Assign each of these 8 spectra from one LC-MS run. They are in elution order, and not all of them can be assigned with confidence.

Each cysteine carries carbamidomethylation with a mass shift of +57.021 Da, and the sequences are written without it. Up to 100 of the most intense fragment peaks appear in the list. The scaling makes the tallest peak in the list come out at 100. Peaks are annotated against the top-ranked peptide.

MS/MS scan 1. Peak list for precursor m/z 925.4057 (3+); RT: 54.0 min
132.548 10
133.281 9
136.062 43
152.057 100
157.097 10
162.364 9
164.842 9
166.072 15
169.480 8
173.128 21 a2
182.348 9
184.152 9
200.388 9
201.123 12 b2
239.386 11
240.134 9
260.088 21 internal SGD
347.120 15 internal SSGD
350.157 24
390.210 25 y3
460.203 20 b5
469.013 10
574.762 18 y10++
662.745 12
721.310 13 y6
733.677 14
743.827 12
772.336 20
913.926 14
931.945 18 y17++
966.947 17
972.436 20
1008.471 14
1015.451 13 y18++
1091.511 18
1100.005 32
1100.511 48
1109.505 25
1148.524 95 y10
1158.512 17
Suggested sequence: LSSGDPSTS(ph)PSLSQTTPSKDTDDQSR (confidence 0.65); LSSGDPS(ph)TSPSLSQTTPSKDTDDQSR (confidence 0.05)
The peaks do not settle the modification site.

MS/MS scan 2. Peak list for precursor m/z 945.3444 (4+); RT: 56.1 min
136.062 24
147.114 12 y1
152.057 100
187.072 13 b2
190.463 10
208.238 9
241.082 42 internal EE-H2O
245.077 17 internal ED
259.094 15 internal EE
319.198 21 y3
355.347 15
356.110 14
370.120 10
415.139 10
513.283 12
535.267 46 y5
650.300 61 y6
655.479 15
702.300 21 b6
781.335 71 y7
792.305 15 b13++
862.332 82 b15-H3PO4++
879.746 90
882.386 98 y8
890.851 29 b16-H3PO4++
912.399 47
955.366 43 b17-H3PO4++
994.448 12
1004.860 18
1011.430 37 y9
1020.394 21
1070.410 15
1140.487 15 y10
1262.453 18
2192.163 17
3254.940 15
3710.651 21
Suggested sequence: DAACQRPHEDCENS(ph)AGEEEDEEEETMDSETAK (confidence 0.90)
Calculated mass: 3777.3510 Da; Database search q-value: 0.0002; Species: Homo sapiens

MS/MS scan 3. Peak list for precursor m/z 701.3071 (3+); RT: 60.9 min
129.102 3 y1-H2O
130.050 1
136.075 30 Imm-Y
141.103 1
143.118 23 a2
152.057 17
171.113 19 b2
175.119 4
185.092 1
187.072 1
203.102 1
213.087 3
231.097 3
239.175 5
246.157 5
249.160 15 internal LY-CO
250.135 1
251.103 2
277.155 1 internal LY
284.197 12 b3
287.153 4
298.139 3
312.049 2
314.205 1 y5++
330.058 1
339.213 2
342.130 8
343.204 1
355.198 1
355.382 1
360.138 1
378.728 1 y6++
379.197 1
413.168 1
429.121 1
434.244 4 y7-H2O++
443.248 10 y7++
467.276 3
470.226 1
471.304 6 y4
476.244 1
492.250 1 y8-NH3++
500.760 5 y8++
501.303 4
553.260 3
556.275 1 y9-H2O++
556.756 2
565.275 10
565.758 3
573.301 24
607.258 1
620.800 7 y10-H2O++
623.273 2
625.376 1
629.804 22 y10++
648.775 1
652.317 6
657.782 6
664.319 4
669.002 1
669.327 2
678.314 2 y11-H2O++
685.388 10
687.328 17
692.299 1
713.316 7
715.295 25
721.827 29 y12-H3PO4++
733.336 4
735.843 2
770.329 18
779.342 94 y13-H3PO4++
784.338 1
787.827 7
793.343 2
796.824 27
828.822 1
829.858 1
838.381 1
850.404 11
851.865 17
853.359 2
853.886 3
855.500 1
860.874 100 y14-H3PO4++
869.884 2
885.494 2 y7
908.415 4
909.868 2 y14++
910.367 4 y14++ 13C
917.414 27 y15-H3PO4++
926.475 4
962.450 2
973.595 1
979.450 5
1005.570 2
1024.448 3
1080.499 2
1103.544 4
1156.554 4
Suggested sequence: GLLYDS(ph)DEEDEERPARK (confidence 0.99)
Calculated mass: 2100.9001 Da; Species: Homo sapiens

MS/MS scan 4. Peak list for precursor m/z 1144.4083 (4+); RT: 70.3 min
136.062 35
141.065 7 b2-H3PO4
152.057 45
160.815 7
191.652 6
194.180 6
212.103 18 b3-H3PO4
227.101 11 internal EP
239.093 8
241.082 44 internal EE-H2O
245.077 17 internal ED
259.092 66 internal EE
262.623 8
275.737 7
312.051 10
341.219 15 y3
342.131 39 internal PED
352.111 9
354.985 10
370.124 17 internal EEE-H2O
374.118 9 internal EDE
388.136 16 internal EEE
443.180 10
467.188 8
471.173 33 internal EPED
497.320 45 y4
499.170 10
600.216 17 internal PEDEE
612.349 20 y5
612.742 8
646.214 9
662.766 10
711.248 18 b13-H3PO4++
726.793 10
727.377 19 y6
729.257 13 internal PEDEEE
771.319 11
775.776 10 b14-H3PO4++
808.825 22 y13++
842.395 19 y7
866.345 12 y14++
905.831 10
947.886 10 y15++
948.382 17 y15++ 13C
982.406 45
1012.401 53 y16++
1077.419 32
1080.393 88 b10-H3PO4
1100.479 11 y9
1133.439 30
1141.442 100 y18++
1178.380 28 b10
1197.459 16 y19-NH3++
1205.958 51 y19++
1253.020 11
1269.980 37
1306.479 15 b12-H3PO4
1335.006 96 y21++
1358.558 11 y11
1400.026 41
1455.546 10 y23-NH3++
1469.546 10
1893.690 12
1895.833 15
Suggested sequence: S(ph)AAGS(ph)EKEEEPEDEEEEEEEEEYDEEEEEEDDDRPPK (confidence 0.99)
Calculated mass: 4573.6022 Da; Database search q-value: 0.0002; Species: Homo sapiens

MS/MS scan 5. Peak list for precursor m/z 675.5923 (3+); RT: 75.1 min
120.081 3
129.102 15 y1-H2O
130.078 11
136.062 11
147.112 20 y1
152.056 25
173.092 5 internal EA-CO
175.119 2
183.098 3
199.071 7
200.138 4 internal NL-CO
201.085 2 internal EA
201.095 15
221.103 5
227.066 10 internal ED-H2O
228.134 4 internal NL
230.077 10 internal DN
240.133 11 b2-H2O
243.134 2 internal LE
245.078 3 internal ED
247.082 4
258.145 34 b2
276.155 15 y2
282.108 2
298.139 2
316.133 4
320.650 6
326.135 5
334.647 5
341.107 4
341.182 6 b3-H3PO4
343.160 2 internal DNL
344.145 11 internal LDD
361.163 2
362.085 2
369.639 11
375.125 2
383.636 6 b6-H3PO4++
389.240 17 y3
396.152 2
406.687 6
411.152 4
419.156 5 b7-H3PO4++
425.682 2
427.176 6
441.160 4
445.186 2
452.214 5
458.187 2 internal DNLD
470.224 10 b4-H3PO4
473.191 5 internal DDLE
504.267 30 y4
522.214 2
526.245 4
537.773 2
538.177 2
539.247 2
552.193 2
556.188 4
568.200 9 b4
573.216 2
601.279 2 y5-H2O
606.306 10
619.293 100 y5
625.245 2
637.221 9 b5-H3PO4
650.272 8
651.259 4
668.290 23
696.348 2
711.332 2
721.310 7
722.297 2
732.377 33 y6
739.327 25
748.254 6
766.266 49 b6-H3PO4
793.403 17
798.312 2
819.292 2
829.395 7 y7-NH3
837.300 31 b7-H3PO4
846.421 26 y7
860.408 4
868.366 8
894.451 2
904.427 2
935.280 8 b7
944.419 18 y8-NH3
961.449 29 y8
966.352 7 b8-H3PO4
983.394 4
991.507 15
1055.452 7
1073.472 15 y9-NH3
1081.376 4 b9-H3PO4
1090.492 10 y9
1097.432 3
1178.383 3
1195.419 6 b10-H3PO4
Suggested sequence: KET(ph)ES(ph)EAEDNLDDLEK (confidence 0.99)
Calculated mass: 2023.7548 Da; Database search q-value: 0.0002; Species: Homo sapiens

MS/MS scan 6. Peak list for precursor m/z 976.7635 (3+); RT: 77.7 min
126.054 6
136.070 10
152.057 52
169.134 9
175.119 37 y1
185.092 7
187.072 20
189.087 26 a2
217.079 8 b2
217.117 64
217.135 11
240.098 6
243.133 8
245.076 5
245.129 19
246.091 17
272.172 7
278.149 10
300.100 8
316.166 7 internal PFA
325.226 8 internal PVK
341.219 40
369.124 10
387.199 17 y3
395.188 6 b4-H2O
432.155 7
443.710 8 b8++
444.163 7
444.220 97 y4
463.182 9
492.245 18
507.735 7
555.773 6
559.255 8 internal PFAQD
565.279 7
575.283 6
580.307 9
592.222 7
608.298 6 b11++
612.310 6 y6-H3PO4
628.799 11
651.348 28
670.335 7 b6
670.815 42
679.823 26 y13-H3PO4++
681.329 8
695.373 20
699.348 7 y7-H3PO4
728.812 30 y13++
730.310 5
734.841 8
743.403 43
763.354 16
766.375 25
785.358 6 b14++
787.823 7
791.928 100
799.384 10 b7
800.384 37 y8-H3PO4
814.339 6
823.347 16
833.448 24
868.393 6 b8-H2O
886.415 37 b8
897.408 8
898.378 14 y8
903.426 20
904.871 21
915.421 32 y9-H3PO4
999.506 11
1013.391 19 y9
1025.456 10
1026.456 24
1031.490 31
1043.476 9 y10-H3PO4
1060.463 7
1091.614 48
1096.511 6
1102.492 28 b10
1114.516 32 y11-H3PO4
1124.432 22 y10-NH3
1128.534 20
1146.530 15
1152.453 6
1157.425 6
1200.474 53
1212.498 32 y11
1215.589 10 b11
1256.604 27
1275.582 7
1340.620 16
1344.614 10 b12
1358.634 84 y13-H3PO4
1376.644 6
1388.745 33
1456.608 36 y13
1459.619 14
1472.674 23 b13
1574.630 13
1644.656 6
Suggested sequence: SEPVKEESSELEQPFAQDTSS(ph)VGPDR (confidence 0.80); SEPVKEESSELEQPFAQDTS(ph)SVGPDR (confidence 0.15)
The peaks do not settle the modification site.

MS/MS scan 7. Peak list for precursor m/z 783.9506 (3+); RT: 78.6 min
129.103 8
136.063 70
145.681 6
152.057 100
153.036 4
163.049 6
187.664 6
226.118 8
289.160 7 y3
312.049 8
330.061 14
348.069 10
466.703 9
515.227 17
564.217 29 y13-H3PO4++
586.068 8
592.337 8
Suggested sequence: NMGGPYGGGNYGPGGS(ph)GGS(ph)GGYGGR (confidence 0.30); NMGGPYGGGNYGPGGSGGS(ph)GGY(ph)GGR (confidence 0.15); NMGGPYGGGNYGPGGS(ph)GGSGGY(ph)GGR (confidence 0.05)
The peaks do not settle the modification site.

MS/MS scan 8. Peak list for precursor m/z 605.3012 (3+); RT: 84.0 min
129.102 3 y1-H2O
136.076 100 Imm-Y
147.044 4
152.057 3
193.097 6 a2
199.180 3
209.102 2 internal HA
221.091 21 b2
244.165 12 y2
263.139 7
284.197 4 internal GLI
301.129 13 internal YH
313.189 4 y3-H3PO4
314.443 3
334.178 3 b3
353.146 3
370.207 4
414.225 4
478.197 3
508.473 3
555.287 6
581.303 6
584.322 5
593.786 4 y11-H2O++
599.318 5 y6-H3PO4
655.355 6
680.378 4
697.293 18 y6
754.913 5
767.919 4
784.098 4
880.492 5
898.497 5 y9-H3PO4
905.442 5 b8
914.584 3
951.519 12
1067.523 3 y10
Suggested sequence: YGLIYHASLVGQTS(ph)PK (confidence 0.95)
Calculated mass: 1812.8812 Da; Species: Homo sapiens

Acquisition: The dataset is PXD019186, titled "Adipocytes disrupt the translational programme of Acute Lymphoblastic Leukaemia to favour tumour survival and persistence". Biological source: Homo sapiens. Digestion: trypsin. For these measurements the instrument was Q Exactive.